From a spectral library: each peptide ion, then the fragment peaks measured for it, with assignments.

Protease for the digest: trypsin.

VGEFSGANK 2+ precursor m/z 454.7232
120.075=2 129.102=3(a2) 147.108=2
157.097=13(b2) 209.090=2 215.137=2
231.114=4 258.146=4(a3) 261.151=5(y2)
286.140=15(b3) 321.174=5 328.137=2
372.190=2(y4-NH3) 385.147=4 389.216=11(y4)
403.164=2 405.201=2 420.238=2
459.213=4(y5-NH3) 474.203=3 476.246=23(y5)
520.249=2(b5) 521.289=4 522.214=3
605.319=2 623.315=29(y6) 630.295=2(b7-H2O)
636.290=4 646.317=2 647.327=2
734.326=2 752.356=19(y7) 774.344=2
791.339=5 809.377=100(y8) 890.421=5
ID confidence: 99%